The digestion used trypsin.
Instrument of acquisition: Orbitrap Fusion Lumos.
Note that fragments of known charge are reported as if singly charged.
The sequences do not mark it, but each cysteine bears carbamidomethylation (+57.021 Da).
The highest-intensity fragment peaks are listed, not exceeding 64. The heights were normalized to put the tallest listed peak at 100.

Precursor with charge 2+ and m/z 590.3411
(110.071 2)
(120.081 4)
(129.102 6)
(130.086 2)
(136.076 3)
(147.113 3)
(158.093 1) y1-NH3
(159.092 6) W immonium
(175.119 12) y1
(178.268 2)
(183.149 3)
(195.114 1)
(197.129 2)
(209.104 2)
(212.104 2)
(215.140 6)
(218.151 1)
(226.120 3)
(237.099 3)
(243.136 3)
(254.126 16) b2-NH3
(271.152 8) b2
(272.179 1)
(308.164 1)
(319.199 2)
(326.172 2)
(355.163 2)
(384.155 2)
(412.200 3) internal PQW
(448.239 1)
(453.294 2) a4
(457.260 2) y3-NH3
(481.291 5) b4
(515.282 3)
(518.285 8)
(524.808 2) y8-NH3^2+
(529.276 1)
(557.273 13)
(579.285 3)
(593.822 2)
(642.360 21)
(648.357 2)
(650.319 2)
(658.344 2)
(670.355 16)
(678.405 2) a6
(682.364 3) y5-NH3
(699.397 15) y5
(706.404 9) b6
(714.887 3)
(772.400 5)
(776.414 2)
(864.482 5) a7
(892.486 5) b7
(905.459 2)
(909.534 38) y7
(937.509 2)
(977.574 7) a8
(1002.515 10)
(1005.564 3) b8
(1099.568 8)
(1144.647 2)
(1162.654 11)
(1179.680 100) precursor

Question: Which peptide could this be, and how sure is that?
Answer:
#1 NRPIPQWIR (high)

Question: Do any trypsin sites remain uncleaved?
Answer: No site was missed.

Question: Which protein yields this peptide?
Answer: Putative ribosomal protein eL39-like 5 (RPL39P5, Q59GN2, Homo sapiens), residues 20 to 28 (other genes whose proteins hold it: 1).

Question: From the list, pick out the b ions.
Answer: b2, b4, b6, b7 and b8.